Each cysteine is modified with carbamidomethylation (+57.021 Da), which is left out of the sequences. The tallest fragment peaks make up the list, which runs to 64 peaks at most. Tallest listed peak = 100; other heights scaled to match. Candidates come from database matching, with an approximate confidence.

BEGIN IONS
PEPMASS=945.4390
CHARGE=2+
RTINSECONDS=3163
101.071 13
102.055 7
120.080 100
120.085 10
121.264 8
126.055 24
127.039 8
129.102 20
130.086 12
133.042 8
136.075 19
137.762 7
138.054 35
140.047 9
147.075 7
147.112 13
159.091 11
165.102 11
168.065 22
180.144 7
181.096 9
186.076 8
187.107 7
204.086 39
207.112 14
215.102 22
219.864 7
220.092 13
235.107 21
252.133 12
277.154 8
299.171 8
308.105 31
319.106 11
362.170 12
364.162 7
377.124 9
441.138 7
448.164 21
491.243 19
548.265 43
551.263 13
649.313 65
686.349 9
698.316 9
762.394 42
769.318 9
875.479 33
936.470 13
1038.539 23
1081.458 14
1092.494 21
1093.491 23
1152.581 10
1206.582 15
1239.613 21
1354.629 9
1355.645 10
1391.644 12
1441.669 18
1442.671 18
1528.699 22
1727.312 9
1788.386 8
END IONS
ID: VDFSSDSNYLLTGSQEK (99%)
Formula: C81H124N20O32
Theoretical neutral mass: 1888.8691 Da
Precursor mass error: -3.0 ppm
Matched intensity: 54%
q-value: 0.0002
From protein: Serine-threonine kinase receptor-associated protein (LOC116289445, A0A6P8H9N1)
Residues: 105-121
Cleavage: one end was not made by the enzyme
Assigned peaks: imm(Q) at 101.071, imm(E) at 102.055, imm(F) at 120.080, y1-H2O at 129.102, y1-NH3 at 130.086, imm(Y) at 136.075, y1 at 147.112, a2 at 187.107, int FS-CO at 207.112, b2 at 215.102, int FS at 235.107, int YL at 277.154, b3 at 362.170, y4 at 491.243, y5 at 548.265, y6 at 649.313, y7 at 762.394, y8 at 875.479, y9 at 1038.539, y10 at 1152.581, y11 at 1239.613, y12 at 1354.629, y13 at 1441.669, y13 iso1 at 1442.671, y14 at 1528.699

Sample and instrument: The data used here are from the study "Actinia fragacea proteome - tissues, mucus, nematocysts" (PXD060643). The biological material was derived from Actinia fragacea. SDT lysis with sonication (tissues homogenised), FASP with trypsin digestion, C18 desalting; nano-LC-MS/MS on PepMap C18 column, Q Exactive HF, positive mode, data-dependent top-15 acquisition. Proteins were cut into peptides with trypsin. Mass spectrometer used: Q Exactive HF.